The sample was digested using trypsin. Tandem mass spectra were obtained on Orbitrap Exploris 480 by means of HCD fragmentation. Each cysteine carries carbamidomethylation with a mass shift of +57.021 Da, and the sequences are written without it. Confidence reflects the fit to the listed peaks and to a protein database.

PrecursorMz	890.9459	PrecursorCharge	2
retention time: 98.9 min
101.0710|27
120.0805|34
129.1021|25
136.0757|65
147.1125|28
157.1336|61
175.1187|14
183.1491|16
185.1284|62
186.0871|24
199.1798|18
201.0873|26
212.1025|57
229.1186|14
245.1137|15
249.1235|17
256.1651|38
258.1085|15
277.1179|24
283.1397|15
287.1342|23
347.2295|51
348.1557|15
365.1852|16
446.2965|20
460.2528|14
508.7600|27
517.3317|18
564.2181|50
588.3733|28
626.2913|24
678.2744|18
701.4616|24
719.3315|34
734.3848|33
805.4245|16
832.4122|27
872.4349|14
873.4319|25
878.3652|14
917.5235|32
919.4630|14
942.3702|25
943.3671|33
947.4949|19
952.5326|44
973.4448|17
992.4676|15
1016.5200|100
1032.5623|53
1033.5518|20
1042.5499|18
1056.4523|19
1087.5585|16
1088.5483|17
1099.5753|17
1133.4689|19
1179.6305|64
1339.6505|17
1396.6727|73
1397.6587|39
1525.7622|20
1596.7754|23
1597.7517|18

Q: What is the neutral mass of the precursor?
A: The value is 1779.877 Da, the product of (m/z − 1.00728) and 2.

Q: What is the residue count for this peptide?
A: It contains 17 residues.

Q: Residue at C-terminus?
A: K (lysine).

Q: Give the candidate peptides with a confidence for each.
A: AIAEGCFDSEIAAVTVK
Certainty: near certain

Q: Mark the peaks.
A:
120.0805	Imm-F
129.1021	y1-H2O
147.1125	y1
157.1336	a2
185.1284	b2
256.1651	b3
258.1085	int. AEG
347.2295	y3
446.2965	y4
517.3317	y5
588.3733	y6
701.4616	y7
917.5235	y9
1032.5623	y10
1179.6305	y11
1339.6505	y12
1396.6727	y13
1596.7754	y15

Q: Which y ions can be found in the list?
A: y1, y3, y4, y5, y6, y7, y9, y10, y11, y12, y13 and y15.

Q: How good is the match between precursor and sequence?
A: Theory gives m/z 890.9429; the error is then +3.3 ppm.

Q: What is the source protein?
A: Beta-ketothiolase (pRL100301, Q1M7K3, Rhizobium johnstonii), residues 193 to 209.